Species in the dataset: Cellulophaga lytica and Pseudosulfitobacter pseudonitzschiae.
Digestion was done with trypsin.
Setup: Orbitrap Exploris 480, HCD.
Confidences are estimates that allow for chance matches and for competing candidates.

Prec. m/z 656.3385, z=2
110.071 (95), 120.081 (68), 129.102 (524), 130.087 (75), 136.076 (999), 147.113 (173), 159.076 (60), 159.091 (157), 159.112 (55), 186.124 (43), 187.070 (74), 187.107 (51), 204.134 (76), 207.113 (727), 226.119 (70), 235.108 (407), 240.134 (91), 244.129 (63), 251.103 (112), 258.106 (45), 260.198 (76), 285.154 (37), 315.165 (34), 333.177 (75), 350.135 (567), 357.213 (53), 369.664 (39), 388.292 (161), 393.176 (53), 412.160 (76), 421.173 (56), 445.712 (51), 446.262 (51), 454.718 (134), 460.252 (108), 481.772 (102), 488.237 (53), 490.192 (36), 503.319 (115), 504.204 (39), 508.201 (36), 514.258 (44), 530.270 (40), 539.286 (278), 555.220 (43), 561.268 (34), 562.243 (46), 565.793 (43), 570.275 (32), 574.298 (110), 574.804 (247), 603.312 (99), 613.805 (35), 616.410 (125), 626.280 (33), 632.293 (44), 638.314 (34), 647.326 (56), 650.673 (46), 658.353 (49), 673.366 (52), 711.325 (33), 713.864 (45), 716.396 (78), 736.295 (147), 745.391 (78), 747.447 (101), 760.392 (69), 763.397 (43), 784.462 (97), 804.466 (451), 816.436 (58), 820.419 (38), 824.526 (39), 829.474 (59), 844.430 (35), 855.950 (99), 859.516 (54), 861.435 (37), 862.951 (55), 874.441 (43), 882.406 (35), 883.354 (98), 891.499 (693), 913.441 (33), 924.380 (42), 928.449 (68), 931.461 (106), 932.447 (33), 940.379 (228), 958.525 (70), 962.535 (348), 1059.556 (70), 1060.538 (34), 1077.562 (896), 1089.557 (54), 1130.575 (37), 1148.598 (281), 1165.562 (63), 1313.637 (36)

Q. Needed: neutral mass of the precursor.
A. Multiplying (m/z − 1.00728) by 2 gives a neutral mass of 1310.662 Da.

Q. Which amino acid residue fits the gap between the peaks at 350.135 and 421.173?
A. The gap equals 71.038 and corresponds to alanine (A), which has a residue mass of 71.037.

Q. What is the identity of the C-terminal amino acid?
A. Lysine, written K.

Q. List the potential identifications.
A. YADASGMLDKLK
Assignment confidence: 99%
Alternatives: none

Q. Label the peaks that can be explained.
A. 136.076 (Y immonium); 1077.562 (y10); 207.113 (a2); 891.499 (y8); 350.135 (b3); 129.102 (y1-H2O); 804.466 (y7); 235.108 (b2); 962.535 (y9); 1148.598 (y11); 539.286 (y10(2+)); 574.804 (y11(2+)); 147.113 (y1); 388.292 (y3); 616.410 (y5); 503.319 (y4); 481.772 (y9(2+)); 747.447 (y6); 260.198 (y2); 130.087 (y1-NH3); 187.070 (int AD); 1059.556 (y10-H2O); 244.129 (int DK); 1165.562 (b11); 159.076 (int AS); 421.173 (b4); 647.326 (precursor-H2O(2+)); 357.213 (int LDK); 393.176 (a4); 565.793 (y11-H2O(2+)); 924.380 (b9); 490.192 (b5-H2O); 508.201 (b5); 1060.538 (y10-NH3)
Looks chimeric with: EKANVISHMELIGNVEGK, charge 3, m/z 656.68; its peaks: 204.134 (y2); 333.177 (y3); 603.312 (y6); 716.396 (y7); 829.474 (y8); 958.525 (y9); 1089.557 (y10)